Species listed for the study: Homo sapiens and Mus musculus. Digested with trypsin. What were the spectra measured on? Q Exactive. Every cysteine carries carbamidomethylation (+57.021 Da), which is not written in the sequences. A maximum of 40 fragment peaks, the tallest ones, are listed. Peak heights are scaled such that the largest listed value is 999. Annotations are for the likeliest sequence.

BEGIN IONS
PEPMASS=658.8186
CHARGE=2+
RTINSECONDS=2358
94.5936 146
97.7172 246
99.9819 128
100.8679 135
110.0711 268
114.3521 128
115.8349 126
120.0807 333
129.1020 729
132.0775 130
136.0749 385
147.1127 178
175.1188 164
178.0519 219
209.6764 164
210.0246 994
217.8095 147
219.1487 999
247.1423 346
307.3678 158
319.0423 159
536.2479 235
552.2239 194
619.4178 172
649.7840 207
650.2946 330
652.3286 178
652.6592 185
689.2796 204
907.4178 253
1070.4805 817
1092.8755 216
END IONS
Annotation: 120.0807 [immonium F] | 129.1020 [y1-H2O] | 136.0749 [immonium Y] | 147.1127 [y1] | 219.1487 [a2] | 247.1423 [b2] | 650.2946 [y6] | 907.4178 [y8] | 1070.4805 [y9]
Possible identities:
- FVYEKTGGCQK | 0.90
Mods: only the fixed ones; Elemental formula: C58H89N15O18S; Theoretical neutral mass: 1315.6231 Da; Backbone bonds with an ion: 4 of 10; Neutral mass: 1315.623 Da